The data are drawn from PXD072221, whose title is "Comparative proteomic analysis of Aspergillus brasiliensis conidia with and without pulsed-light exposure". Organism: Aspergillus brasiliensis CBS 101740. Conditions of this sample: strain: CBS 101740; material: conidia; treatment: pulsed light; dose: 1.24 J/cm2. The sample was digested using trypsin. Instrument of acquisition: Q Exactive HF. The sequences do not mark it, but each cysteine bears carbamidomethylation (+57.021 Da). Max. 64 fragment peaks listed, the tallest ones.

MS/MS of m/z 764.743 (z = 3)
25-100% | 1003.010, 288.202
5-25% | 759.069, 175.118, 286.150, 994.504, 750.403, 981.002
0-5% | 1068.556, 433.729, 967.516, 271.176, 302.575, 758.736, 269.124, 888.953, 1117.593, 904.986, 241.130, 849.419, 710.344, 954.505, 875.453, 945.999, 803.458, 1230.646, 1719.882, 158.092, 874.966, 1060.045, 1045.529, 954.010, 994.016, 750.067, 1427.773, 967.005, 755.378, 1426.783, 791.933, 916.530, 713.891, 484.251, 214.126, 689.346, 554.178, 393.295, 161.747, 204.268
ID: REPTPERPVGPCITSVLDLR
Estimated probability: 0.99
Could also be: none in contention
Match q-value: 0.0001 | Protein: Cholesterol oxidase (ASPBRDRAFT_204420, A0A1L9URA2) | Position in protein: 445-464 | Taxon: Aspergillus brasiliensis | Neutral mass: 2291.207 Da
Fragment annotation:
158.09  y1-NH3
175.12  y1
269.12  b2-NH3
271.18  y2-NH3
286.15  b2
288.20  y2
433.73  b7²⁺
484.25  b4
710.34  b6
713.89  y13²⁺
758.74  parent-H2O³⁺
759.07  parent-NH3³⁺
791.93  y14²⁺
803.46  y7
849.42  b7-NH3
888.95  b16²⁺
904.99  y16²⁺
994.50  b18-NH3²⁺
1003.01  b18²⁺
1060.05  y19-NH3²⁺
1068.56  y19²⁺
1230.65  y11